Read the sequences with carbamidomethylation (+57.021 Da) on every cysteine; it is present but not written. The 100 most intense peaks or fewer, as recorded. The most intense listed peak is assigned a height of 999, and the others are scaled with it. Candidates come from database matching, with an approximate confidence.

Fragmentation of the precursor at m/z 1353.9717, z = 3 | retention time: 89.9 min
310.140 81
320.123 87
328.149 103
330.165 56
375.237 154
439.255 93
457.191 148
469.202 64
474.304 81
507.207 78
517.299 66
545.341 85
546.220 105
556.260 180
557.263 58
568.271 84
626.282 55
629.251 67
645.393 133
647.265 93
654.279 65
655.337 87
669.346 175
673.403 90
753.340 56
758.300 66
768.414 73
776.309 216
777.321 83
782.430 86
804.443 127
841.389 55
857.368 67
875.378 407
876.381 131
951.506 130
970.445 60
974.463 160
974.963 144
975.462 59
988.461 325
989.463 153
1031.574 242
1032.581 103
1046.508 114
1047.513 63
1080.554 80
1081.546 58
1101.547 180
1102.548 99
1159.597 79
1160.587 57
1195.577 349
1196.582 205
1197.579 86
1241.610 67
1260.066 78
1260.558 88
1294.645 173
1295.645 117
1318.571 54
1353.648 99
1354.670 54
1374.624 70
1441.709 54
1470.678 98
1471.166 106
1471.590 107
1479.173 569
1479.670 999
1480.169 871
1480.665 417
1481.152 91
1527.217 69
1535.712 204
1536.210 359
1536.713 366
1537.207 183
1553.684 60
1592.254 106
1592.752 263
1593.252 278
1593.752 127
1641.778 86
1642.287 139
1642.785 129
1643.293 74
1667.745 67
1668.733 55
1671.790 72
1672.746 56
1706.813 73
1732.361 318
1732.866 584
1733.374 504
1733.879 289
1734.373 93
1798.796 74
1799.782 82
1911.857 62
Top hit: FGDPETEVILPLLDSDLYDIM[+15.9949]NSCCDGTLDKQEIK (very likely)
Modified residues: oxidation on M21 | Molecular formula: C174H275N41O64S3 | Calculated monoisotopic mass: 4058.8687 Da | Intensity explained: 25% | Bonds covered: 13 of 34 | From protein: Trifunctional purine biosynthetic protein adenosine-3 (PSYICH_LOCUS6474, A0A9P0CQ12) | Precursor neutral mass: 4058.893 Da | Order not fixed by the main ion series: F1-D3, P4-E5, P11-L13, D14-M21, S23-D26, G27-D30, Q32-K35
Marked peaks: 517.299 y(4)+ | 645.393 y(5)+ | 1031.574 y(9)+ | 1553.684 y(13)+ | 1667.745 y(14)+ | 1318.571 y(22)++ | 320.123 b(3)+ | 546.220 b(5)+ | 647.265 b(6)+ | 776.309 b(7)+ | 875.378 b(8)+ | 988.461 b(9)+ | 1101.547 b(10)+ | 629.251 b(6)-H2O+ | 758.300 b(7)-H2O+ | 857.368 b(8)-H2O+ | 970.445 b(9)-H2O+ | 310.140 int PET-H2O | 328.149 int PET | 330.165 int TEV | 439.255 int PLLD | 457.191 int PETE | 507.207 int DLYD | 556.260 int PETEV | 669.346 int PETEVI | 557.263 int PETEV isotope | 876.381 b(8)+ isotope | 989.463 b(9)+ isotope | 1032.581 y(9)+ isotope | 1102.548 b(10)+ isotope

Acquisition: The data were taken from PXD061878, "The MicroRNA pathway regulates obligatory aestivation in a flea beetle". Organism of origin: Psylliodes chrysocephalus. Experimental condition: material: whole body, adult females (pool of 4). Digestion of the proteins employed trypsin. Mass spectrometer Q Exactive, fragmentation HCD.